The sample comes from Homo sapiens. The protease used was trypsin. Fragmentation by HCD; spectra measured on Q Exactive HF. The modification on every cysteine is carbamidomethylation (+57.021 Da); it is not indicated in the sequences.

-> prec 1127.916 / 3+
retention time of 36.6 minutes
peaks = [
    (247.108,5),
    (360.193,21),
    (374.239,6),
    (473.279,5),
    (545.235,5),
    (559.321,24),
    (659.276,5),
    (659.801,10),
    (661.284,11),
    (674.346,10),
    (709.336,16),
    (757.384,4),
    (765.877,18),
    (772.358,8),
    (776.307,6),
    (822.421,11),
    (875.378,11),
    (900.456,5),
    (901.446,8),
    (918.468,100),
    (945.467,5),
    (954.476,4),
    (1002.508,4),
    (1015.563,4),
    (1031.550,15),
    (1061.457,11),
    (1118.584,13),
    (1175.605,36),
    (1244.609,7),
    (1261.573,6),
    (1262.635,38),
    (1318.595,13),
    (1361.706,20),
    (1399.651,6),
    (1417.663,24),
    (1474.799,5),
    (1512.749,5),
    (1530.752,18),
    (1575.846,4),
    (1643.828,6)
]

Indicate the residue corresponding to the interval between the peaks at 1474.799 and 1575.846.
The separation is 101.047, consistent with threonine (T) at residue mass 101.048.

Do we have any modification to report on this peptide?
No.

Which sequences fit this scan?
YDGPEVDVWSLGVILYTLVSGSLPFDGQNLK
Match confidence: 0.99

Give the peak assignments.
374.239 y3+, 559.321 y5+, 674.346 y6+, 918.468 y8+, 1031.550 y9+, 1118.584 y10+, 1175.605 y11+, 1262.635 y12+, 1361.706 y13+, 1474.799 y14+, 1575.846 y15+, 661.284 b6+, 776.307 b7+, 875.378 b8+, 1061.457 b9+, 1261.573 b11+, 1318.595 b12+, 1417.663 b13+, 1530.752 b14+, 1643.828 b15+, 900.456 y8-H2O+, 901.446 y8-NH3+, 1399.651 b13-H2O+, 1512.749 b14-H2O+, 545.235 PFDGQ internal, 659.276 PFDGQN internal

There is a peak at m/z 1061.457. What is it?
The ion observed at m/z 1061.457 is b9+. It represents the first 9 residues (YDGPEVDVW), charge 1+.